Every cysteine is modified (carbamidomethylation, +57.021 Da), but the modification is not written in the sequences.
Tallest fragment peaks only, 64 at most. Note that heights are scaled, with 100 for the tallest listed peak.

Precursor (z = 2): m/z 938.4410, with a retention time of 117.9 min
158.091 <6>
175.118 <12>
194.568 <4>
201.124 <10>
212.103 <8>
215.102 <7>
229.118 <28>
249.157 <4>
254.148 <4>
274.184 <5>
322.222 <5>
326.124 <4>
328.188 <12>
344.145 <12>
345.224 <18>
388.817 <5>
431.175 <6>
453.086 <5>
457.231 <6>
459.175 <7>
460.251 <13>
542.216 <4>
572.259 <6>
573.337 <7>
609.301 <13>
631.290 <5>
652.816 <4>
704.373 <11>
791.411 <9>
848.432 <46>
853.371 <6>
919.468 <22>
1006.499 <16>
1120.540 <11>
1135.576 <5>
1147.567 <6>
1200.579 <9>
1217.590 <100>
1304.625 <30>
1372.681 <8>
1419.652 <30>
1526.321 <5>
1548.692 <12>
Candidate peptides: {"LDVEDSPNSAGSMIDAVR": "99%"}
Modified residues: none; Formula: C76H126N22O31S; Precursor error: -0.3 ppm; Intensity explained: 89%; Backbone bonds with an ion: 16 of 17; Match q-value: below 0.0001; Source protein: Myo-inositol-1-phosphate synthase GAPDH-like domain-containing protein (aq_1763, O67641); Residues: 299-316; Organism: Aquifex aeolicus; Measured neutral mass: 1874.867 Da; Order not fixed by the main ion series: L1-D2
Annotated peaks:
* 158.091 = y1-NH3
* 175.118 = y1
* 201.124 = a2
* 212.103 = PN internal
* 215.102 = DV internal
* 229.118 = b2
* 274.184 = y2
* 328.188 = b3
* 344.145 = DVE internal
* 345.224 = y3
* 431.175 = VEDS internal
* 457.231 = b4
* 459.175 = DVED internal
* 460.251 = y4
* 572.259 = b5
* 573.337 = y5
* 609.301 = y12(2+)
* 652.816 = y13(2+)
* 704.373 = y6
* 791.411 = y7
* 848.432 = y8
* 853.371 = b8-NH3
* 919.468 = y9
* 1006.499 = y10
* 1120.540 = y11
* 1200.579 = y12-NH3
* 1217.590 = y12
* 1304.625 = y13
* 1419.652 = y14
* 1548.692 = y15

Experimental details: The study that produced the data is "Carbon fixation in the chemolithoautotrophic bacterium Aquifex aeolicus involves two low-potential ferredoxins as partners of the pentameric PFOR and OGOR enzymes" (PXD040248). Sample from Aquifex aeolicus. Sample details: strain: VF5; material: cells; medium: SME mineral medium with thiosulfate under H2/CO2; time: late exponential phase; extract: total protein extract (5% SDS), S-Trap digestion. The proteins had been digested by trypsin. Setup: Q Exactive, HCD.